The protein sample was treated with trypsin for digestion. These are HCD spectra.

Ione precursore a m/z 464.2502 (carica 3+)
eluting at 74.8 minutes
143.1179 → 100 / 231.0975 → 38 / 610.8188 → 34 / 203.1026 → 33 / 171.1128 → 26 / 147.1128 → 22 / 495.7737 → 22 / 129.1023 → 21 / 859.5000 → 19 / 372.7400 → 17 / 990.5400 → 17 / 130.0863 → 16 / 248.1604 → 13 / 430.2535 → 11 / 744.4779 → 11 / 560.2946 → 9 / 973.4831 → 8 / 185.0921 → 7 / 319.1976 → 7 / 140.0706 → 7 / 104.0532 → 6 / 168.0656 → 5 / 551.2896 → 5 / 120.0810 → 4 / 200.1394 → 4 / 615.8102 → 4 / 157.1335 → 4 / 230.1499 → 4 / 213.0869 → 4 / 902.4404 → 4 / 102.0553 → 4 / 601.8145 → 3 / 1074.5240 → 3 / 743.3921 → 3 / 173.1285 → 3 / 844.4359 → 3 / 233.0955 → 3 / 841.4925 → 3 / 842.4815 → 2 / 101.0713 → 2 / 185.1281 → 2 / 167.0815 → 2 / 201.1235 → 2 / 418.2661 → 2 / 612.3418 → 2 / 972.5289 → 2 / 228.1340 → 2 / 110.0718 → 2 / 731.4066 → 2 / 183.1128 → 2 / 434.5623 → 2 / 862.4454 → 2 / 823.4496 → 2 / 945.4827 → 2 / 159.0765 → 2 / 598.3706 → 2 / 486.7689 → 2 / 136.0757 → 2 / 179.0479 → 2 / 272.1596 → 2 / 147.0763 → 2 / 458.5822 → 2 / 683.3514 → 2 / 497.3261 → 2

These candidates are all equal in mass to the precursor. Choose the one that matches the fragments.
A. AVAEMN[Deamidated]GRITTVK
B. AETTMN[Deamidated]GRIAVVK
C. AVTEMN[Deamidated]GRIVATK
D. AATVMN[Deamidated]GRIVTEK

The answer is C, AVTEMN[Deamidated]GRIVATK. Matches among the b and y ions: 3 for A, 2 for B, 15 for C and 1 for D.

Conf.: 0.99
Assignments: 102.0553 -> immonium E | 104.0532 -> immonium M | 129.1023 -> y1-H2O | 130.0863 -> y1-NH3 | 143.1179 -> a2 | 147.1128 -> y1 | 171.1128 -> b2 | 201.1235 -> y4-NH3²⁺ | 203.1026 -> int. TE-CO | 213.0869 -> int. TE-H2O | 230.1499 -> y2-H2O | 231.0975 -> int. TE | 248.1604 -> y2 | 272.1596 -> b3 | 319.1976 -> y3 | 372.7400 -> y7²⁺ | 418.2661 -> y4 | 430.2535 -> y8²⁺ | 486.7689 -> y9-H2O²⁺ | 495.7737 -> y9²⁺ | 551.2896 -> y10-H2O²⁺ | 560.2946 -> y10²⁺ | 601.8145 -> y11-H2O²⁺ | 610.8188 -> y11²⁺ | 744.4779 -> y7 | 841.4925 -> y8-H2O | 859.5000 -> y8 | 945.4827 -> a9 | 972.5289 -> y9-H2O | 973.4831 -> b9 | 990.5400 -> y9